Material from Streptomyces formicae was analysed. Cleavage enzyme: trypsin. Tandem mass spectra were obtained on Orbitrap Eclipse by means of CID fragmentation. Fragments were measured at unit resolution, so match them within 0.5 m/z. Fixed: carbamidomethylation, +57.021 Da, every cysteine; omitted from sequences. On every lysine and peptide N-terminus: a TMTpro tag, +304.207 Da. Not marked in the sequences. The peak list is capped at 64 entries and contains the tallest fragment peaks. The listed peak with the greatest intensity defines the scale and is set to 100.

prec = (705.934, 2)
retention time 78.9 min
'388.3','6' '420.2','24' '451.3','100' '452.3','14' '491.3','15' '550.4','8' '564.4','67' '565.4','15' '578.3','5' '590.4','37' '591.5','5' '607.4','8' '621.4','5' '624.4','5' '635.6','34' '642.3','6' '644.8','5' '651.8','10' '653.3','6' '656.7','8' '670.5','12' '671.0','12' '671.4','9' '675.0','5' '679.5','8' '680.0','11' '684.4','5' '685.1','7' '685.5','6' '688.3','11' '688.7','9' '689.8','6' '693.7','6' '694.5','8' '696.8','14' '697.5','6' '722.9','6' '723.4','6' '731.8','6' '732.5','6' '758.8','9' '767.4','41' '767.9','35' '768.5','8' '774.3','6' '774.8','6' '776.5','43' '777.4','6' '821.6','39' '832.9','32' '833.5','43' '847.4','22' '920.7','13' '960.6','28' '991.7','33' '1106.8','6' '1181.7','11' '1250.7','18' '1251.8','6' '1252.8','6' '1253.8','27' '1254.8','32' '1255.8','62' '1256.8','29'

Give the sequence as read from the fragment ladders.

In neutral form, the 2+ precursor at m/z 705.934 has a mass of 1409.853 Da.

Start at 19.018 (water plus a proton) and follow the y series from the C-terminus:
y1 451.3: +432.3 = K(+304.21)
y2 564.4: +113.1 = L/I
y3 635.6: +71.2 = A
y4 821.6: +186.0 = W
y5 920.7: +99.1 = V
y6 991.7: +71.0 = A
From the final y ion to the whole peptide (MH+): 419.2 = D with the terminal +304.21

b-ion series, N-terminus onward, starting at 1.007 (a proton):
b1 420.2: +419.2 = D with the terminal +304.21
b2 491.3: +71.1 = A
b3 590.4: +99.1 = V
b4 776.5: +186.1 = W
b5 847.4: +70.9 = A
b6 960.6: +113.2 = L/I
Subtracting water and the last b ion from MH+: 432.3 = K(+304.21)

The matching sequence is DAVWALK, which has a calculated mass of 1409.853 Da. The ladders do not distinguish L from I.

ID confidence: firm
Peak labels:
ion	m/z
b1+	420.2
y1+	451.3
y1+ isotope	452.3
b2+	491.3
y2+	564.4
y2+ isotope	565.4
b3+	590.4
b3+ isotope	591.5
y3+	635.6
precursor-H2O++	696.8
b4+	776.5
b4+ isotope	777.4
y4+	821.6
b5+	847.4
y5+	920.7
b6+	960.6
y6+	991.7